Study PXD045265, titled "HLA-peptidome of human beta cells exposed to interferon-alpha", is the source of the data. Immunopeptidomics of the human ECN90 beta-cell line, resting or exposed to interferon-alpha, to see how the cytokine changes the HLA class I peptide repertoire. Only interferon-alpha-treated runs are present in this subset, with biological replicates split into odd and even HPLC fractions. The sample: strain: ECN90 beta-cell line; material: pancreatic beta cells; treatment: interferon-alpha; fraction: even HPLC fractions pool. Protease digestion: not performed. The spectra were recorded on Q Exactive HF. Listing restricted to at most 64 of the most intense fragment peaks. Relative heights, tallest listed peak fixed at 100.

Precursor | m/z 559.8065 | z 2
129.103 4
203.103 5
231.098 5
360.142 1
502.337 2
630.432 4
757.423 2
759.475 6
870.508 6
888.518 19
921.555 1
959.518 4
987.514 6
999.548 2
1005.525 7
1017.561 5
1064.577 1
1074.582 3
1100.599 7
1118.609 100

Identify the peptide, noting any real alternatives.
TEEEKRTLI
Assignment confidence: almost certain, 99%

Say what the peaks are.
  502.337 y4
  630.432 y5
  759.475 y6
  888.518 y7
  1017.561 y8
  231.098 b2
  360.142 b3
  987.514 b8
  870.508 y7-H2O
  999.548 y8-H2O
  203.103 a2
  959.518 a8
  1118.609 p

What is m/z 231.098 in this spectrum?
The identity of the m/z 231.098 peak is b2: the first 2 residues (TE), charge 1+.

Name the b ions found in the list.
b2, b3 and b8.

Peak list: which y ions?
y4, y5, y6, y7 and y8.